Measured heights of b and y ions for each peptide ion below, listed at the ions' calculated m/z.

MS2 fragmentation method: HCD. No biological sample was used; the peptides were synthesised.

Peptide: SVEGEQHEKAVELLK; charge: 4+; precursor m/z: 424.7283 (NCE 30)
147.113 999 y1
187.108 749 b2
260.197 398 y2
356.213 22 y9+++
373.281 273 y3
400.766 120 y7++
441.914 25 y11+++
460.921 327 y12+++
465.287 76 y8++
502.324 503 y4
503.935 23 y13+++
533.816 610 y9++
597.846 125 y10++
601.392 395 y5
662.367 160 y11++
672.429 512 y6
690.878 621 y12++
755.399 146 y13++
800.524 116 y7
929.567 106 y8
1066.625 25 y9

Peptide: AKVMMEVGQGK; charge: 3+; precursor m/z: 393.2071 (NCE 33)
147.113 118 y1
195.111 30 y4++
200.139 136 b2
204.134 558 y2
215.628 4 b4++
244.645 48 y5++
299.208 98 b3
332.193 85 y3
389.214 999 y4
430.248 227 b4
488.283 432 y5
516.254 25 b10++
561.289 83 b5
617.325 106 y6
690.331 55 b6
748.366 24 y7
879.406 9 y8

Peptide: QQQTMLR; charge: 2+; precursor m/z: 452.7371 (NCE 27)
175.119 365 y1
257.124 188 b2
288.203 708 y2
324.679 91 y5++
388.708 18 y6++
419.243 624 y3
520.291 972 y4
648.350 999 y5
730.355 23 b6
776.408 102 y6